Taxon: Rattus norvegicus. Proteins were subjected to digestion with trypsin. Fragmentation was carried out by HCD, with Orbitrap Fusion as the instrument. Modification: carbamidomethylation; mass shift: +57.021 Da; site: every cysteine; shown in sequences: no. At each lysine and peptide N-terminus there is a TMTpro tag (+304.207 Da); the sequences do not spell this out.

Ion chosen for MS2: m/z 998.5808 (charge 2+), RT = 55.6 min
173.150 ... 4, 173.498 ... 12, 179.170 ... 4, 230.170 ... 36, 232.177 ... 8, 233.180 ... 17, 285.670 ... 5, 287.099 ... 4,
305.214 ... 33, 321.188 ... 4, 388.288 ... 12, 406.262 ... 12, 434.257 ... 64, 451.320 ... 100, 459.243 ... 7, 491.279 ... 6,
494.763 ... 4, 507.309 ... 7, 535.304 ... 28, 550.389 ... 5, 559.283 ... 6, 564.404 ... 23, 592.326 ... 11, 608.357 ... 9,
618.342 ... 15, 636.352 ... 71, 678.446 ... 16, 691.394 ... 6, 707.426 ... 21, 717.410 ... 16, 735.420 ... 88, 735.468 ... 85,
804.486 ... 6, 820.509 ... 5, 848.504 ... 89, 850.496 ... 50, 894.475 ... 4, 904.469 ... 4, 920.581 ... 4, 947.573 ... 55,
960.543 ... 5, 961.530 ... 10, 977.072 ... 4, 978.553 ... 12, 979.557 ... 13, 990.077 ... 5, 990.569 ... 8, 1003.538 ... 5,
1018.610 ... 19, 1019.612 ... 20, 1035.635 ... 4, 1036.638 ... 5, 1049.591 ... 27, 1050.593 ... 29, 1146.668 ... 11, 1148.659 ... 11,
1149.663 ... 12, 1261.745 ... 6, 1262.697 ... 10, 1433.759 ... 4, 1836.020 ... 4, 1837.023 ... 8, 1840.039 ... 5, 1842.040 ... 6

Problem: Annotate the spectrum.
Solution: 287.10 int. DGN | 305.21 tag ion | 406.26 a1 | 434.26 b1 | 451.32 y1 | 507.31 a2 | 535.30 b2 | 564.40 y2 | 608.36 a3 | 618.34 b3-H2O | 636.35 b3 | 678.45 y3 | 707.43 a4 | 717.41 b4-H2O | 735.42 b4 | 735.47 y4 | 820.51 a5 | 848.50 b5 | 850.50 y5 | 947.57 b6 | 960.54 y6-H2O | 961.53 y6-NH3 | 978.55 y6 | 979.56 y6 isotope | 990.08 prec-NH3++ | 1018.61 b7 | 1019.61 b7 isotope | 1049.59 y7 | 1050.59 y7 isotope | 1146.67 b8 | 1148.66 y8 | 1149.66 y8 isotope | 1261.75 y9

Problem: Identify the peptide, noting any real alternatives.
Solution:
1. ETTVLVAQDGNIK (0.99)

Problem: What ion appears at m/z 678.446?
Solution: The m/z 678.446 peak is y3, meaning the last 3 residues (NIK), charge 1+.